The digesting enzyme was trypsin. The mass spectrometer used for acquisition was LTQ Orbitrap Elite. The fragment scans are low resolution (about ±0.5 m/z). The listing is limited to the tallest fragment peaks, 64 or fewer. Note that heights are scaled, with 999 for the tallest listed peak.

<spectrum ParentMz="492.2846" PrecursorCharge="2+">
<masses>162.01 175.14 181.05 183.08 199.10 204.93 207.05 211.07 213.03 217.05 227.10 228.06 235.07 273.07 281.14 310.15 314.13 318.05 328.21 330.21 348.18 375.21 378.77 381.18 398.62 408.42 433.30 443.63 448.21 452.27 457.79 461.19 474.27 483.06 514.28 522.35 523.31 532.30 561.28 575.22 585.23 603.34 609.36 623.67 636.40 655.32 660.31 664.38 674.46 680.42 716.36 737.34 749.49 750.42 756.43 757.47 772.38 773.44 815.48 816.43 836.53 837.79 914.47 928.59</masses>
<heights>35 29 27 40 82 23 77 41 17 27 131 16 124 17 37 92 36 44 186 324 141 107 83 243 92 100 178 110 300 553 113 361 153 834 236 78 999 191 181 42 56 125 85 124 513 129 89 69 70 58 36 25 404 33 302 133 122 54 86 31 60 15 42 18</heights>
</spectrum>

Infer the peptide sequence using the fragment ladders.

With m/z 492.2846 and charge 2+, the precursor has a neutral mass of 982.555 Da.

Beginning at water plus a proton (19.018), read the y ions from the C-terminus:
y(n) 181.05: +162.03 = an unread stretch
y(n) 310.15: +129.10 = E
y(n) 381.18: +71.03 = A
y(n) 452.27: +71.09 = A
y(n) 523.31: +71.04 = A
y(n) 636.40: +113.09 = L/I
y(n) 749.49: +113.09 = L/I
y(n) 836.53: +87.04 = S
From: last y ion; to: whole peptide (MH+); difference: 147.03 = F

Here is the b series, read from the N-terminus and starting from a proton (1.007):
b(n) 235.07: +234.06 = an unread stretch
b(n) 348.18: +113.11 = L/I
b(n) 461.19: +113.01 = L/I
b(n) 532.30: +71.11 = A
b(n) 603.34: +71.04 = A
b(n) 674.46: +71.12 = A
What remains between the final b ion and the whole peptide (MH+, less water)? 291.09 = a gap consistent with K/Q + Y

These singly charged ions give only part of the sequence: FSLLAAAE<gap 162.03>. Each L may be isoleucine.

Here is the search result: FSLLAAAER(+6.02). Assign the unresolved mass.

The gap of 162.03 is R(+6.02), calculated 162.121.
The whole peptide comes to 982.554 Da, against 982.555 measured.

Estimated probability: 99%
Annotated peaks: 181.05 -> y(1), 207.05 -> a(2), 217.05 -> b(2)-H2O, 227.10 -> y(4)++, 235.07 -> b(2), 310.15 -> y(2), 330.21 -> b(3)-H2O, 348.18 -> b(3), 375.21 -> y(7)++, 381.18 -> y(3), 433.30 -> a(4), 452.27 -> y(4), 461.19 -> b(4), 483.06 -> prec-H2O++, 514.28 -> b(5)-H2O, 523.31 -> y(5), 532.30 -> b(5), 603.34 -> b(6), 636.40 -> y(6), 674.46 -> b(7), 749.49 -> y(7), 750.42 -> y(7) M+1, 836.53 -> y(8)